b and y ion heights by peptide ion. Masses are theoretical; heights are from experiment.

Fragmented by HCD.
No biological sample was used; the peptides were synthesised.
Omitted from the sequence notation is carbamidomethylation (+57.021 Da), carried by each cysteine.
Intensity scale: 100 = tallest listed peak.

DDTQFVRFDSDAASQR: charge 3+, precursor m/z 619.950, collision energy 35
Masse 1326.560 Int. 1 "b11";
Masse 1124.501 Int. 2 "b9";
Masse 1009.474 Int. 2 "b8";
Masse 996.438 Int. 10 "y9";
Masse 862.405 Int. 3 "b7";
Masse 849.370 Int. 7 "y8";
Masse 814.395 Int. 23 "y14(2+)";
Masse 763.871 Int. 38 "y13(2+)";
Masse 734.343 Int. 23 "y7";
Masse 699.842 Int. 100 "y12(2+)";
Masse 647.311 Int. 11 "y6";
Masse 626.307 Int. 45 "y11(2+)";
Masse 607.236 Int. 4 "b5";
Masse 576.773 Int. 31 "y10(2+)";
Masse 532.284 Int. 48 "y5";
Masse 461.247 Int. 27 "y4";
Masse 460.167 Int. 3 "b4";
Masse 390.210 Int. 21 "y3";
Masse 332.109 Int. 9 "b3";
Masse 303.178 Int. 4 "y2";
Masse 231.061 Int. 35 "b2";
Masse 175.119 Int. 18 "y1"

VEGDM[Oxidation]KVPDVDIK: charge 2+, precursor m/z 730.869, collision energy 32
Masse 1314.625 Int. 2 "b12";
Masse 1232.619 Int. 8 "y11";
Masse 1201.541 Int. 18 "b11";
Masse 1086.514 Int. 5 "b10";
Masse 1060.571 Int. 5 "y9";
Masse 987.445 Int. 10 "b9";
Masse 913.535 Int. 15 "y8";
Masse 785.440 Int. 31 "y7";
Masse 775.365 Int. 49 "b7";
Masse 686.372 Int. 100 "y6";
Masse 681.334 Int. 18 "y12(2+)";
Masse 676.297 Int. 21 "b6";
Masse 657.816 Int. 2 "b12(2+)";
Masse 616.813 Int. 26 "y11(2+)";
Masse 601.274 Int. 9 "b11(2+)";
Masse 589.319 Int. 5 "y5";
Masse 588.302 Int. 3 "y10(2+)";
Masse 548.202 Int. 4 "b5";
Masse 530.789 Int. 13 "y9(2+)";
Masse 474.292 Int. 31 "y4";
Masse 457.271 Int. 1 "y8(2+)";
Masse 401.167 Int. 9 "b4";
Masse 375.224 Int. 16 "y3";
Masse 286.140 Int. 4 "b3";
Masse 260.197 Int. 82 "y2";
Masse 229.118 Int. 20 "b2";
Masse 147.113 Int. 42 "y1"

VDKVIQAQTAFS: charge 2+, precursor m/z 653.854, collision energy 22
Masse 1207.632 Int. 1 "y11";
Masse 1201.658 Int. 4 "b11";
Masse 1092.605 Int. 3 "y10";
Masse 1054.589 Int. 91 "b10";
Masse 983.552 Int. 18 "b9";
Masse 964.510 Int. 3 "y9";
Masse 882.504 Int. 33 "b8";
Masse 865.441 Int. 9 "y8";
Masse 754.446 Int. 28 "b7";
Masse 752.357 Int. 34 "y7";
Masse 683.409 Int. 49 "b6";
Masse 624.299 Int. 32 "y6";
Masse 601.332 Int. 74 "b11(2+)";
Masse 555.350 Int. 61 "b5";
Masse 553.262 Int. 24 "y5";
Masse 546.806 Int. 1 "y10(2+)";
Masse 527.798 Int. 59 "b10(2+)";
Masse 492.280 Int. 19 "b9(2+)";
Masse 442.266 Int. 20 "b4";
Masse 441.756 Int. 4 "b8(2+)";
Masse 425.203 Int. 26 "y4";
Masse 343.198 Int. 9 "b3";
Masse 324.155 Int. 8 "y3";
Masse 253.118 Int. 100 "y2";
Masse 215.103 Int. 3 "b2";
Masse 106.050 Int. 3 "y1"

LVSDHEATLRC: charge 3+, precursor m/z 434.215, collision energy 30
Masse 886.420 Int. 7 "y7";
Masse 749.361 Int. 45 "y6";
Masse 620.318 Int. 52 "y5";
Masse 594.277 Int. 51 "y10(2+)";
Masse 549.281 Int. 25 "y4";
Masse 544.743 Int. 100 "y9(2+)";
Masse 501.227 Int. 12 "y8(2+)";
Masse 448.234 Int. 12 "y3";
Masse 443.714 Int. 39 "y7(2+)";
Masse 335.150 Int. 10 "y2";
Masse 213.160 Int. 9 "b2";
Masse 179.048 Int. 15 "y1"

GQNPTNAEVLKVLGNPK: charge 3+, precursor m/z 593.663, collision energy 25
Masse 868.561 Int. 1 "y8";
Masse 797.452 Int. 78 "y15(2+)";
Masse 768.412 Int. 2 "b15(2+)";
Masse 755.477 Int. 1 "y7";
Masse 740.430 Int. 100 "y14(2+)";
Masse 691.904 Int. 8 "y13(2+)";
Masse 641.380 Int. 5 "y12(2+)";
Masse 627.382 Int. 3 "y6";
Masse 584.358 Int. 3 "y11(2+)";
Masse 548.840 Int. 1 "y10(2+)";
Masse 528.314 Int. 3 "y5";
Masse 415.230 Int. 3 "y4";
Masse 300.130 Int. 14 "b3";
Masse 244.166 Int. 4 "y2";
Masse 186.087 Int. 49 "b2";
Masse 147.113 Int. 2 "y1"